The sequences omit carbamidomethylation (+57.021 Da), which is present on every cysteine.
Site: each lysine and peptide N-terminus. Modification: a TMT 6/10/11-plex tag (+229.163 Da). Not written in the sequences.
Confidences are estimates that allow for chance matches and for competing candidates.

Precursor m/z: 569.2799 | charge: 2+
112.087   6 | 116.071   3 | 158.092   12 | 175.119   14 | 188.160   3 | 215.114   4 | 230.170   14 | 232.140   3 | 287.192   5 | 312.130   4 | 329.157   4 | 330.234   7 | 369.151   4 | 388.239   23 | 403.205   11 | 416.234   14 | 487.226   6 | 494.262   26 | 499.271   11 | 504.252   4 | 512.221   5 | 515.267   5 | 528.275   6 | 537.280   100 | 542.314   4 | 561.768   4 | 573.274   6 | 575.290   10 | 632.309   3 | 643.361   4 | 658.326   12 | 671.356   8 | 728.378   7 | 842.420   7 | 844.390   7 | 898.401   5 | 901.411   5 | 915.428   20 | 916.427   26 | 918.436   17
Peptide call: GEM[Oxidation]ATGNGR, 99%
Mods: oxidation on M3 | Molecular formula: C41[13C]4H77N14[15N]O17S | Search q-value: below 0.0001 | From protein: Prefoldin subunit 3 (VBP1, P61758)
Assigned peaks: 175.119 y1; 232.140 y2; 403.205 y4; 504.252 y5; 575.290 y6; 287.192 b1; 416.234 b2; 158.092 y1-NH3; 215.114 y2-NH3; 329.157 y3-NH3; 487.226 y5-NH3; 658.326 y7-CH4SO; 499.271 b3-CH4SO; 671.356 b5-CH4SO; 728.378 b6-CH4SO; 842.420 b7-CH4SO; 388.239 a2; 537.280 p-CH4SO^2+; 112.087 immonium R-NH3; 230.170 intact tag

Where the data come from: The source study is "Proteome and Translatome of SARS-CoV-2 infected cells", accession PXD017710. Derived from Homo sapiens. Protein cleavage by trypsin. Tandem mass spectra were obtained on Q Exactive HF by means of HCD fragmentation.